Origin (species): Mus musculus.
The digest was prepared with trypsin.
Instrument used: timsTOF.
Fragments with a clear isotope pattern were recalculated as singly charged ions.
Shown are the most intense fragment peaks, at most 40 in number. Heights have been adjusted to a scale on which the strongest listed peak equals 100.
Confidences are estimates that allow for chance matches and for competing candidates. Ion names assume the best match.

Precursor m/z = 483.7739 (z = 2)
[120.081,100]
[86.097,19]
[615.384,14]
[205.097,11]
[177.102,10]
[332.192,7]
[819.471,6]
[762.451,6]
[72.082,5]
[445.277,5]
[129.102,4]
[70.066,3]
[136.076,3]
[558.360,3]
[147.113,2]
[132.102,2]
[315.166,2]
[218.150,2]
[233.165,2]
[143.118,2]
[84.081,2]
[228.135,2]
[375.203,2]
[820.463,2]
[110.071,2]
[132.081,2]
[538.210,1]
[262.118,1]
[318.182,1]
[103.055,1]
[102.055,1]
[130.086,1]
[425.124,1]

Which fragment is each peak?
y1 at 147.113, y2 at 218.150, y3 at 332.192, y4 at 445.277, y5 at 558.360, y6 at 615.384, y7 at 762.451, y8 at 819.471, b2 at 205.097, y1-H2O at 129.102, y1-NH3 at 130.086, y3-NH3 at 315.166, a2 at 177.102, int LN at 228.135, int GFG at 262.118, int FGL at 318.182, int GFGL at 375.203, Imm-K-NH3 at 84.081, Imm-L/I at 86.097, Imm-F at 120.081

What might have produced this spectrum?
FGFGLLNAK
Conf.: near certain

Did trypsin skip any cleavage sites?
Missed sites: 0.